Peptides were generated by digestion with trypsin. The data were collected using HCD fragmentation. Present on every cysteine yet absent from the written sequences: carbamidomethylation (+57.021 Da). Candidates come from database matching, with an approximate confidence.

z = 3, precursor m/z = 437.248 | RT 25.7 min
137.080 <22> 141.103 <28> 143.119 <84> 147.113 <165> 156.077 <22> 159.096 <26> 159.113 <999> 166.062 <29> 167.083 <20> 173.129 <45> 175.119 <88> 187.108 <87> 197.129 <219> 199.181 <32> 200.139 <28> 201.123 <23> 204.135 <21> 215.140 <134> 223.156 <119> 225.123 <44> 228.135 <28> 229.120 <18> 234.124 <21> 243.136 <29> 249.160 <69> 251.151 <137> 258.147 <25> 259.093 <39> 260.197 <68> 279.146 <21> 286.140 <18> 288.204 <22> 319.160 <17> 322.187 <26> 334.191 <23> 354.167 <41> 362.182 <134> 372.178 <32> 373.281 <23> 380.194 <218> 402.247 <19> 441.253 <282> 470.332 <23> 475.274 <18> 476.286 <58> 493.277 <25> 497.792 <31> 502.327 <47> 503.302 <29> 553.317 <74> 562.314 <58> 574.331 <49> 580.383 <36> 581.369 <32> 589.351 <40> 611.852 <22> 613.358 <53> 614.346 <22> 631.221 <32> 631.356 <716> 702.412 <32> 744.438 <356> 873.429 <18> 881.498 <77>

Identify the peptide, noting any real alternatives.
1. SVEIHIGATNIR | 0.99

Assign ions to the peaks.
m/z 159.113: a2
m/z 631.356: y6
m/z 744.438: y7
m/z 441.253: y8++
m/z 380.194: EIH internal
m/z 251.151: IH internal
m/z 215.140: EI-CO internal
m/z 362.182: EIH-H2O internal
m/z 223.156: IH-CO internal
m/z 175.119: y1
m/z 187.108: b2
m/z 881.498: y8
m/z 553.317: y10-H2O++
m/z 562.314: y10++
m/z 574.331: y5
m/z 225.123: EI-H2O internal
m/z 497.792: y9++
m/z 503.302: y4
m/z 243.136: EI internal
m/z 200.139: NI-CO internal
m/z 228.135: NI internal
m/z 493.277: EIHI internal
m/z 201.123: VE-CO internal
m/z 288.204: y2
m/z 611.852: y11++
m/z 402.247: y3
m/z 229.120: VE internal

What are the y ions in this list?
y1, y2, y3, y4, y5, y6, y7, y8, y9, y10 and y11.

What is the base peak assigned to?
The ion at m/z 159.113 is a2, corresponding to the first 2 residues (SV), charge 1+, minus CO.